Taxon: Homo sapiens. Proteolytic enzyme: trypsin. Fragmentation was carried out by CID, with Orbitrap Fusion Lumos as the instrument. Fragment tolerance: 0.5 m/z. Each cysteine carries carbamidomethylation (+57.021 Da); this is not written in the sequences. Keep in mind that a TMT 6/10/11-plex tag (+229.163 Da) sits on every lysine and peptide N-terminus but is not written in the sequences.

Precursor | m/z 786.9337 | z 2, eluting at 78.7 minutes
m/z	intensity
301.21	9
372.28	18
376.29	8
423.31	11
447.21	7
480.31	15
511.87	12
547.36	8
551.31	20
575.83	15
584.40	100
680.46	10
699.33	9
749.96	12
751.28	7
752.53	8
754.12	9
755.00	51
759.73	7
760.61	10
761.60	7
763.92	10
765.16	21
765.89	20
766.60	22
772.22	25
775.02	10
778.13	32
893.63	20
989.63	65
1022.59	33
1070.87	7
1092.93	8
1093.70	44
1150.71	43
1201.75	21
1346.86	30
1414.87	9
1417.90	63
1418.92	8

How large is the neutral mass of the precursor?
The expression (m/z − 1.00728) × 2 evaluates to 1571.853 Da.

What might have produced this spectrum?
AAPDPVLEAGPVAH [99%]

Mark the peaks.
b1 at 301.21, b2 at 372.28, y4 at 423.31, y5 at 480.31, y6 at 551.31, b4 at 584.40, y7 at 680.46, a6 at 752.53, prec-H2O^2+ at 778.13, b7 at 893.63, y10 at 989.63, b8 at 1022.59, b9 at 1093.70, b10 at 1150.71, y12 at 1201.75, b12 at 1346.86, b13 at 1417.90, b13 isotope at 1418.92

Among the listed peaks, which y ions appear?
y4, y5, y6, y7, y10 and y12.

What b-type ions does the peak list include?
b1, b2, b4, b7, b8, b9, b10, b12 and b13.